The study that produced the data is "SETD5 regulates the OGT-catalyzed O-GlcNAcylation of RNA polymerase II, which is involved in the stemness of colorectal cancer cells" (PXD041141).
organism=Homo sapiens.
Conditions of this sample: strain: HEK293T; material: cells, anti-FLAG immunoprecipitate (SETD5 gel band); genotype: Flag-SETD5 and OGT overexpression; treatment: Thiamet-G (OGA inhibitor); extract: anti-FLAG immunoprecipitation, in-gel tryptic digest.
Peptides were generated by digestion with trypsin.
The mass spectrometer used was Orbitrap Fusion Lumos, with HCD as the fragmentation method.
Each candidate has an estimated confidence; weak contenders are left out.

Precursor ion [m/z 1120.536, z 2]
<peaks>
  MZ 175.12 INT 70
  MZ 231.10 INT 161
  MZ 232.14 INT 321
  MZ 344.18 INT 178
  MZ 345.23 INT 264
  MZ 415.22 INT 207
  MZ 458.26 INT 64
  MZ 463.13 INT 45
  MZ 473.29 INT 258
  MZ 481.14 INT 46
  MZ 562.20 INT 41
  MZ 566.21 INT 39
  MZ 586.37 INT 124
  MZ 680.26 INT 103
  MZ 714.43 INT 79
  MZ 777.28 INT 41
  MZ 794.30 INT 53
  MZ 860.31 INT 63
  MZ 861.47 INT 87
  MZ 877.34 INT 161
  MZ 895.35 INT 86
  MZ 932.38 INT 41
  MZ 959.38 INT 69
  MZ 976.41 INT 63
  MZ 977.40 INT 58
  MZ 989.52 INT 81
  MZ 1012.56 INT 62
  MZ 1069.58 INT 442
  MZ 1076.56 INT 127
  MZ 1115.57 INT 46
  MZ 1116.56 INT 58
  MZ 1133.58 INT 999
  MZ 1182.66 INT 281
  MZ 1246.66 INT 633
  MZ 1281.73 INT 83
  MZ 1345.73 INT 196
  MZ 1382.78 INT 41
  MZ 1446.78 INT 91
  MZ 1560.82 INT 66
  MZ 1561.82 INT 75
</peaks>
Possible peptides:
1) TELAC[Trioxidation]NNTVIGSQM[Oxidation]QLQLGR (very likely, 90%)
Calculated monoisotopic mass: 2239.0573 Da
Intensity explained: 95%
Source protein: Histone-lysine N-methyltransferase SETD5 (SETD5, Q9C0A6)
Protein's organism: Homo sapiens
Observed mass: 2239.057 Da
Residues whose order the peaks leave open: T1-E2
Identified fragments: 175.12 -> y1, 231.10 -> b2, 232.14 -> y2, 344.18 -> b3, 345.23 -> y3, 415.22 -> b4, 473.29 -> y4, 481.14 -> internal C[Trioxidation]NNT, 566.21 -> b5, 586.37 -> y5, 680.26 -> b6, 714.43 -> y6, 777.28 -> b7-17, 794.30 -> b7, 861.47 -> y7, 877.34 -> b8-18, 895.35 -> b8, 976.41 -> b9-18, 977.40 -> b9-17, 989.52 -> y8, 1012.56 -> y9-64, 1069.58 -> y10-64, 1076.56 -> y9, 1115.57 -> y10-18, 1116.56 -> y10-17, 1133.58 -> y10, 1182.66 -> y11-64, 1246.66 -> y11, 1281.73 -> y12-64, 1345.73 -> y12, 1382.78 -> y13-64, 1446.78 -> y13, 1560.82 -> y14, 1561.82 -> y14 iso1